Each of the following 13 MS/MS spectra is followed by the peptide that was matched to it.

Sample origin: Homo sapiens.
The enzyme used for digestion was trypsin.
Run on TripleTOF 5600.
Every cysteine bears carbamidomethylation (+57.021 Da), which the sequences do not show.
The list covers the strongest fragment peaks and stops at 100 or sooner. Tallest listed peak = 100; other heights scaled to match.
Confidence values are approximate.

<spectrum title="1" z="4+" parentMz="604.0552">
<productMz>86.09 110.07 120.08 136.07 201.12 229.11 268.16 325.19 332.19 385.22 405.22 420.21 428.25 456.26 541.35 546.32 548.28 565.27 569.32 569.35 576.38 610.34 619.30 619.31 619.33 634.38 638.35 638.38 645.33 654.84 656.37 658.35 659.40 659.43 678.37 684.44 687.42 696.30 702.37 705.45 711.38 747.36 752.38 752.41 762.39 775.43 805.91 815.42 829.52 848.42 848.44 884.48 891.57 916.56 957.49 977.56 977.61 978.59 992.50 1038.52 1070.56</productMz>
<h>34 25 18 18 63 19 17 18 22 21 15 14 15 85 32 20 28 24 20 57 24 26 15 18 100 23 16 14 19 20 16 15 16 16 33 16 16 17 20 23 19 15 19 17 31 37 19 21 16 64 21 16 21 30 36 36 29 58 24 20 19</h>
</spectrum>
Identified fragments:
y4 548.28
y5 619.31
b3 385.22
b4 456.26
b6 656.37
b10 1070.56
b12^2 654.84
b13^2 711.38
b16^2 848.42
b13-H2O^2 702.37
Peptide matches:
1. RDLALSEGDIHTLGCGVAQCLK, 0.90
Chemical formula: C100H169N31O34S2 | Calculated mass: 2412.1890 Da | Error: +1.1 ppm | Bond coverage: 9 of 21

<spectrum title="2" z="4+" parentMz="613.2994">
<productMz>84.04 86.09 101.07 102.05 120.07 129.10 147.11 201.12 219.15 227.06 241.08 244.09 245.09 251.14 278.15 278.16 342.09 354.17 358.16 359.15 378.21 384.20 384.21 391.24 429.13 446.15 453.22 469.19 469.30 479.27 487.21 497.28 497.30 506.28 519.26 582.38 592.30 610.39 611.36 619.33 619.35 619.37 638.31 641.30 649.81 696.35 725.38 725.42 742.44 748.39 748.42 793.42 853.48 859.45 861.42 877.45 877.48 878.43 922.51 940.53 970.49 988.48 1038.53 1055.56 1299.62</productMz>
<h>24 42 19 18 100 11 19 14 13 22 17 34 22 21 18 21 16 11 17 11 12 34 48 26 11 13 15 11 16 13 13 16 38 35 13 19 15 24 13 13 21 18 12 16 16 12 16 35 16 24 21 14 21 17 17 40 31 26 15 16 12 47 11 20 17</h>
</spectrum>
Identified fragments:
y2 278.16
y3 391.24
y4 506.28
y5 619.35
y6 748.39
y7 877.45
b3 384.21
b4 497.28
b5 610.39
b7 853.48
b10^2 592.30
b11^2 649.81
y8-NH3 988.48
b4-H2O 479.27
b9-H2O^2 519.26
b11-NH3^2 641.30
a2 219.15
a5 582.38
internal-EELD 487.21
Peptide matches:
1. FVHLLDQSDQDFQEELDLMK, 0.90
Chemical formula: C108H164N26O37S | Calculated mass: 2449.1471 Da | Error: +8.7 ppm | Bond coverage: 12 of 19

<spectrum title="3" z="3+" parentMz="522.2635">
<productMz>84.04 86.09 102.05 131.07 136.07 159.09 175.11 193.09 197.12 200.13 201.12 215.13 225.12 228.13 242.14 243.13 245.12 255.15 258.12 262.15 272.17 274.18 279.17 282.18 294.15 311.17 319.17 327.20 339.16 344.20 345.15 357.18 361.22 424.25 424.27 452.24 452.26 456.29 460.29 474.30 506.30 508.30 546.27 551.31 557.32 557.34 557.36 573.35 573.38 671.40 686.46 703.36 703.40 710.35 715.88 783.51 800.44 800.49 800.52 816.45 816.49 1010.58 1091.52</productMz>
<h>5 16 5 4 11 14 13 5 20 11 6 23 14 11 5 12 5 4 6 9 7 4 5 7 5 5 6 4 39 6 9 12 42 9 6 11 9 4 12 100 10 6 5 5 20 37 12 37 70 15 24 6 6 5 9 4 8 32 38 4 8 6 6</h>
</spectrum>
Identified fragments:
y3 361.22
y4 460.29
y5 557.34
y5^2 279.17
y6 671.40
y7 800.44
b3 345.15
y2-NH3 245.12
y3-NH3 344.20
Peptide matches:
1. SAWLSGYENPVVSR, 0.90
Chemical formula: C70H105N19O22 | Calculated mass: 1563.7682 Da | Error: +0.3 ppm | Bond coverage: 6 of 13

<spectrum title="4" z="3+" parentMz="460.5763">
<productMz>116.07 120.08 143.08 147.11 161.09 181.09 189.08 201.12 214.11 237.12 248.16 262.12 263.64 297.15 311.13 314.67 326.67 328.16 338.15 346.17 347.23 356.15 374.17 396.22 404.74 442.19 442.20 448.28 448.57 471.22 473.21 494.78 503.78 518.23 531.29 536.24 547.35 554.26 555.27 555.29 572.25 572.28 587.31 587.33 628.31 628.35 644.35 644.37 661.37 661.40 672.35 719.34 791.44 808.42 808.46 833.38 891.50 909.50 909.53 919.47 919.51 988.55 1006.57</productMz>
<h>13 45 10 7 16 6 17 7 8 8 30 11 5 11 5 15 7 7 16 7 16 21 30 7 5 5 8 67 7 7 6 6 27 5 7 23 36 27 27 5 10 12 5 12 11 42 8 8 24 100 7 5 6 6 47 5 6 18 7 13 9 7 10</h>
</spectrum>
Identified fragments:
y2 248.16
y3 347.23
y4 448.28
y5 547.35
y6 661.40
y7 808.46
y7^2 404.74
y8 909.50
y9 1006.57
y9^2 503.78
b2 189.08
b5 374.17
b6 471.22
b7 572.28
b8 719.34
b9 833.38
y6-NH3 644.35
y7-NH3 791.44
y7-NH3^2 396.22
y8-H2O 891.50
y9-H2O 988.55
y9-H2O^2 494.78
y12-H2O^2 587.33
b5-H2O 356.15
b7-H2O 554.26
a2 161.09
a5 346.17
imm. F 120.08
Peptide matches:
1. STGGAPTFNVTVTK, 0.99
Chemical formula: C60H98N16O21 | Calculated mass: 1378.7092 Da | Error: -1.6 ppm | Bond coverage: 9 of 13

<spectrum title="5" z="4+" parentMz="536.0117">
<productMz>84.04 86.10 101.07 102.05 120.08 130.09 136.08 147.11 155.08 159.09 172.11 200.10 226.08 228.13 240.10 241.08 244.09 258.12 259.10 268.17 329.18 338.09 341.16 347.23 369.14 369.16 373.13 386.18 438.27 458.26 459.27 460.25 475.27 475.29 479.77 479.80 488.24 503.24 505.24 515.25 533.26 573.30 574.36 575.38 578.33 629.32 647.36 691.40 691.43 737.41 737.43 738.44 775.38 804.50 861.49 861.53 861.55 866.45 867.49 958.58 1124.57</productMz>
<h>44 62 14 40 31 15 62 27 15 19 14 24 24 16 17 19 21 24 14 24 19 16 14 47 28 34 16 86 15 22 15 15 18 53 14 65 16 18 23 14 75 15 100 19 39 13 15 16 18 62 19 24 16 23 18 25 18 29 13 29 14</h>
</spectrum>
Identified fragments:
y1 147.11
y3 347.23
y4 475.29
y5 574.36
y6 737.41
y7 866.45
b2 200.10
b3 386.18
b4 533.26
b6 775.38
y1-NH3 130.09
y4-NH3 458.26
b3-NH3 369.16
b4-H2O 515.25
b5-NH3 629.32
a2 172.11
internal-EN-H2O 226.08
internal-EN 244.09
internal-VQT 329.18
imm. E-H2O 84.04
imm. L/I 86.10
imm. F 120.08
imm. Y 136.08
imm. W 159.09
Peptide matches:
1. QAWFIENEEQEYVQTVK, 0.99
Chemical formula: C97H141N23O32 | Calculated mass: 2140.0113 Da | Error: +3.0 ppm | Bond coverage: 10 of 16

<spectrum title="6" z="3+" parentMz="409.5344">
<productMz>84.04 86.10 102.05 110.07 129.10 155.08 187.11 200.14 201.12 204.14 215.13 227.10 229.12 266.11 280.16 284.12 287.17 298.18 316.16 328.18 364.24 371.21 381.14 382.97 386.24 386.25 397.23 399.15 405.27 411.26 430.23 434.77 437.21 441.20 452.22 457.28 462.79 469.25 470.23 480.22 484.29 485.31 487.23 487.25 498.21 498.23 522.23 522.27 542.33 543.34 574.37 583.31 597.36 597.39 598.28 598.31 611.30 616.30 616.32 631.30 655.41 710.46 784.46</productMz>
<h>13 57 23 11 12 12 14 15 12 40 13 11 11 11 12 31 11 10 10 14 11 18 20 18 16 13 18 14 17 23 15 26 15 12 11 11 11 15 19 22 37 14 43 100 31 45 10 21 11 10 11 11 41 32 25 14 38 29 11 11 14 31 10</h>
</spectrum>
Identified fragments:
y2 204.14
y4 430.23
y5 487.25
y6 616.30
b3 284.12
b5 498.23
b6 611.30
y1-H2O 129.10
y2-NH3 187.11
y3-NH3 316.16
y5-H2O 469.25
y5-NH3 470.23
y6-H2O 598.28
b3-H2O 266.11
b5-H2O 480.22
internal-PEVD 441.20
imm. L/I 86.10
Peptide matches:
1. GPEVDIEGPEGK, 0.99
Chemical formula: C52H83N13O21 | Calculated mass: 1225.5826 Da | Error: -1.0 ppm | Bond coverage: 6 of 11

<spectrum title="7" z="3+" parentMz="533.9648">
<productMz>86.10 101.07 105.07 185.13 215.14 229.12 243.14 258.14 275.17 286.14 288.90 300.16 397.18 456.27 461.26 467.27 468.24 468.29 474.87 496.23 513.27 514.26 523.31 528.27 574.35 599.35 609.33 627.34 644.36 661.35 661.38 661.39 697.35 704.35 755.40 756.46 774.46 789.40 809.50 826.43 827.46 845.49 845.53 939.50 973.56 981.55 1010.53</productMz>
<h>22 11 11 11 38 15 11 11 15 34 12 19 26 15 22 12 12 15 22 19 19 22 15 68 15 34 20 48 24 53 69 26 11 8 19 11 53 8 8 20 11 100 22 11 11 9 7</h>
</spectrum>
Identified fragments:
y2 275.17
y3 461.26
y5 661.38
y6 774.46
y7 845.49
y8 973.56
b2 243.14
b5 528.27
b6 627.34
b7 755.40
b8 826.43
b9 939.50
y2-NH3 258.14
b6-H2O 609.33
a2 215.14
imm. L/I 86.10
imm. Q 101.07
Peptide matches:
1. LELGDVQALSLWQK, 0.99
Chemical formula: C73H118N18O22 | Calculated mass: 1598.8668 Da | Error: +3.6 ppm | Bond coverage: 8 of 13

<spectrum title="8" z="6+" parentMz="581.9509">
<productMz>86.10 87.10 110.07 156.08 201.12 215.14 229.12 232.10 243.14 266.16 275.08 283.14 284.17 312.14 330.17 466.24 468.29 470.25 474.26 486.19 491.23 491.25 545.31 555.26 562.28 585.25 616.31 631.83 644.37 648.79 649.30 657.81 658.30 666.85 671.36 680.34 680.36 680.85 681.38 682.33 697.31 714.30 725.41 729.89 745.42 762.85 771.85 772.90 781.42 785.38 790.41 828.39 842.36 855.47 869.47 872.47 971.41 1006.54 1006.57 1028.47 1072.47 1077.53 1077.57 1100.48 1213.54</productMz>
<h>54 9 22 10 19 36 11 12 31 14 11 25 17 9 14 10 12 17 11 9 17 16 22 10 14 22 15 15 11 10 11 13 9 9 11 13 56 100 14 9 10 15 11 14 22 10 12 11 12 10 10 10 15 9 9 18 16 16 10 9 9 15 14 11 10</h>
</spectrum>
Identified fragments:
y2 284.17
y3 470.25
y7 869.47
y8 1006.54
y9 1077.57
y11^2 631.83
y12^2 680.34
y13^2 729.89
b2 243.14
b3 330.17
b12 1213.54
b15^2 771.85
b16^2 828.39
y2-H2O 266.16
y6-NH3 781.42
b13-H2O^2 648.79
b15-H2O^2 762.85
a2 215.14
internal-PGQ 283.14
imm. L/I 86.10
imm. H 110.07
Peptide matches:
1. IESSSSHVAEGETLDLNCVVPGQAHAQVTWHK, 0.90
Chemical formula: C149H232N44O51S | Calculated mass: 3485.6634 Da | Error: -0.5 ppm | Bond coverage: 13 of 31

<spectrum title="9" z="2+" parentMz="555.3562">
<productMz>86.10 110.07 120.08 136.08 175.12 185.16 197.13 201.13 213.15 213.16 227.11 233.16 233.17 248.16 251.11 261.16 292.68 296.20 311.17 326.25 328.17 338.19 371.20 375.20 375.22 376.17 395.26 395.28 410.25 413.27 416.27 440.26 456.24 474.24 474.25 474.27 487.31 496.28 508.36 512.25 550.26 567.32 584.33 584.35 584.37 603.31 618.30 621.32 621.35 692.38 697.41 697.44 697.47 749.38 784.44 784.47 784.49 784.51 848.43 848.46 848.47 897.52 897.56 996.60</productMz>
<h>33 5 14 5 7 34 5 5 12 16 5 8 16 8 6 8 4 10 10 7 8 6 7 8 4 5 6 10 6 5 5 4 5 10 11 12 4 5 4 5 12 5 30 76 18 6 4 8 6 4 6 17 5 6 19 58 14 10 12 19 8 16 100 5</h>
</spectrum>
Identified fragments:
y1 175.12
y4 487.31
y5 584.35
y5^2 292.68
y6 697.44
y7 784.47
y8 897.56
b3 326.25
b4 413.27
y3-NH3 371.20
y5-NH3 567.32
a2 185.16
internal-PV 197.13
internal-LS 201.13
internal-PVN 311.17
imm. L/I 86.10
Peptide matches:
1. LVLSLPVNVR, 0.99
Chemical formula: C51H92N14O13 | Calculated mass: 1108.6968 Da | Error: +0.9 ppm | Bond coverage: 6 of 9

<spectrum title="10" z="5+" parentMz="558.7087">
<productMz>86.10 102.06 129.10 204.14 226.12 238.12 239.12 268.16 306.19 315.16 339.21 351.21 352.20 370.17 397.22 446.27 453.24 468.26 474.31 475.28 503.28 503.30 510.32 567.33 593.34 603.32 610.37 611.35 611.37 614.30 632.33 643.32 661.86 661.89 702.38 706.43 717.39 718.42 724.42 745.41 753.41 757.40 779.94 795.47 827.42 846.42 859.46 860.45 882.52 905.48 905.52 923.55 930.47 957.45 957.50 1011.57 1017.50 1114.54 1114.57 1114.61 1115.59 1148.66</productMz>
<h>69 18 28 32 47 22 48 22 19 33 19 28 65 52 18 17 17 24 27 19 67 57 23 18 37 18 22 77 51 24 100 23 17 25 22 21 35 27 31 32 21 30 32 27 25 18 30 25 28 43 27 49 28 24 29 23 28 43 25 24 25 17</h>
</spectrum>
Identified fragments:
y2 204.14
y4 446.27
y5 503.28
y6 632.33
y7 745.41
y8 859.46
y11 1114.57
b5 397.22
b7 611.35
b7^2 306.19
b12 1148.66
y3-H2O 315.16
y6-H2O 614.30
b3-NH3 226.12
b7-H2O 593.34
b8-H2O 706.43
b10-H2O 905.52
b16-H2O^2 779.94
internal-PSAN 370.17
imm. L/I 86.10
imm. E 102.06
Peptide matches:
1. GGKPGLTIQAPQLEVSVPSANIEGLEGK, 0.90
Chemical formula: C122H205N33O41 | Calculated mass: 2788.4971 Da | Error: +3.6 ppm | Bond coverage: 10 of 27

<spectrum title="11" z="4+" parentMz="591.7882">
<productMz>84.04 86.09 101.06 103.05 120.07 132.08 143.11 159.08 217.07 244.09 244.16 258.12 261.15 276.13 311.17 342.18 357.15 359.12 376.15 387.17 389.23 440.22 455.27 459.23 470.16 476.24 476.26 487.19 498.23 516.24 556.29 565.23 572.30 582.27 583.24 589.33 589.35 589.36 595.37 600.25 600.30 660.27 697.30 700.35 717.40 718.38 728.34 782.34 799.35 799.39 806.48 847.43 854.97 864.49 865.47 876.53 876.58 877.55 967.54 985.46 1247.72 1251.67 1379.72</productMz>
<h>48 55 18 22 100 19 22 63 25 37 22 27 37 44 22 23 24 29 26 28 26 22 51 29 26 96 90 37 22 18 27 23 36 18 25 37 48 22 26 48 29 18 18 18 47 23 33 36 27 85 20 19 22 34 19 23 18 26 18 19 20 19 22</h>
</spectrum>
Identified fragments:
y2 261.15
y4 476.24
y5 589.33
y6 717.40
b2 244.09
b3 359.12
b5 600.25
b7 799.35
y5-NH3 572.30
y6-NH3 700.35
y7-NH3 847.43
b4-NH3 470.16
b5-NH3 583.24
b7-NH3 782.34
Peptide matches:
1. DQDQLQAWESEGLFQISQNK, 0.90
Chemical formula: C102H154N28O37 | Calculated mass: 2363.1030 Da | Error: +8.8 ppm | Bond coverage: 8 of 19

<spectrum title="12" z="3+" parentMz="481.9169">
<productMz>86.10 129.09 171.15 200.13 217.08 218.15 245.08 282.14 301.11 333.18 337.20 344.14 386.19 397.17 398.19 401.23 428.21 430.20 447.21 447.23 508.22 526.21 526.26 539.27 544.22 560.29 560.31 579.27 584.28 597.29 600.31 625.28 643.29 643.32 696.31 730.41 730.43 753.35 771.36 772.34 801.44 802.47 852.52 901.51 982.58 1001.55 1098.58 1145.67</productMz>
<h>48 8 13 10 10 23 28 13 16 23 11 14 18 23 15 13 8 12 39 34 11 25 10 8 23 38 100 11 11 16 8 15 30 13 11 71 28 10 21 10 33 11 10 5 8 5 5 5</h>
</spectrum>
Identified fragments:
y2 218.15
y3 333.18
y4 447.21
y5 560.29
y6^2 337.20
y7 730.41
y8 801.44
y8^2 401.23
b5 544.22
b6 643.29
b8 771.36
y4-NH3 430.20
b3-H2O 282.14
b4-H2O 397.17
b5-H2O 526.21
b6-H2O 625.28
b7-H2O 696.31
b8-H2O 753.35
imm. L/I 86.10
Peptide matches:
1. EGLDEVAGIINDAK, 0.99
Chemical formula: C61H102N16O24 | Calculated mass: 1442.7253 Da | Error: +2.5 ppm | Bond coverage: 8 of 13

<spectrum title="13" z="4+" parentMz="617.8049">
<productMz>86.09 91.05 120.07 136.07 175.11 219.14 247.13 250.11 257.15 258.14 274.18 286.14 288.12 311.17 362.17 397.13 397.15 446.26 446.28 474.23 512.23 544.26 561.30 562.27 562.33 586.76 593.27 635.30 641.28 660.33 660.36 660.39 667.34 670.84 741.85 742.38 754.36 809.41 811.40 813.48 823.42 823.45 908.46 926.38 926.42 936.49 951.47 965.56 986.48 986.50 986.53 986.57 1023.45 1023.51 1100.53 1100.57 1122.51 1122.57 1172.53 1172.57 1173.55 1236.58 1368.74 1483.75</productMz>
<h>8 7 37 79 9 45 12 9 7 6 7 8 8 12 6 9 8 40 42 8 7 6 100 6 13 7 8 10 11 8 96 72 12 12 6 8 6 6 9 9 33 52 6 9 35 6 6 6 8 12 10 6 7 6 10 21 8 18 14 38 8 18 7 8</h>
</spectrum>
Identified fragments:
y2 274.18
y4 446.28
y5 561.30
y6 660.36
y7 823.42
y8 986.50
y9 1100.53
b3 362.17
b11 1172.53
b11^2 586.76
b12^2 635.30
b14^2 741.85
y5-NH3 544.26
internal-DGL 286.14
internal-DTA 288.12
Peptide matches:
1. FVDGLMIHSGDPVNYYVDTAVR, 0.90
Chemical formula: C111H166N28O34S | Calculated mass: 2467.1842 Da | Error: +2.5 ppm | Bond coverage: 10 of 21